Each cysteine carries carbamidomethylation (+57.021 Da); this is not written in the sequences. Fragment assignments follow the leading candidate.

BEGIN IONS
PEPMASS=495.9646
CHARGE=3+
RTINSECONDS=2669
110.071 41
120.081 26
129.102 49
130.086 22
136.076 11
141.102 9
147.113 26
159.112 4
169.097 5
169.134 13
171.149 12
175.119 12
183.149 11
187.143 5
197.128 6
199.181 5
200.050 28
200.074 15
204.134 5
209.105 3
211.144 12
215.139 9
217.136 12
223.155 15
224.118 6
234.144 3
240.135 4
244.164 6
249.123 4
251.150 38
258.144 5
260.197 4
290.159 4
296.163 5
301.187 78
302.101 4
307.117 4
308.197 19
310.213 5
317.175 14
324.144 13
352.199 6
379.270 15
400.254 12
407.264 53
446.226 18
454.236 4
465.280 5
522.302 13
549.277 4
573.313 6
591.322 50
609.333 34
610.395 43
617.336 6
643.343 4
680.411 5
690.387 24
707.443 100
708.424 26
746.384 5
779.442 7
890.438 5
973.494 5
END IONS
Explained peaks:
y1	147.113
y2	204.134
y3	301.187
y4	400.254
y6	610.395
y7	707.443
b2	251.150
b3	352.199
b4	465.280
b5	522.302
b6	609.333
b8	779.442
y1-H2O	129.102
y1-NH3	130.086
b6-H2O	591.322
b6-H2O(2+)	296.163
b7-H2O	690.387
a2	223.155
int(AP-CO)	141.102
int(AP)	169.097
int(VP-CO)	169.134
int(PI-CO)	183.149
int(LT-CO)	187.143
int(VP)	197.128
int(PI)	211.144
int(LT)	215.139
int(IGS-H2O)	240.135
int(IGS)	258.144
int(PPI)	308.197
int(PIV)	310.213
int(PPIV)	407.264
immonium H	110.071
Leading candidate: HLTIGSVAPPIVPGK
Confidence in the match: 0.99
Molecular formula: C69H116N18O18
Calculated mass: 1484.8715 Da
Backbone bonds with an ion: 11 of 14
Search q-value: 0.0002
Protein match: Pyrimidodiazepine synthase (552118, A0A7M7LSY6)
Position in protein: 5-19
Order not fixed by the main ion series: H1-L2, V7-A8, P10-I11

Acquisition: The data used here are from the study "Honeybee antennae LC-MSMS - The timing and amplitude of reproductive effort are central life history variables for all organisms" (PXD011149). Sample origin: Apis mellifera. Proteolysis was carried out with trypsin. Mass spectrometer used: Q Exactive.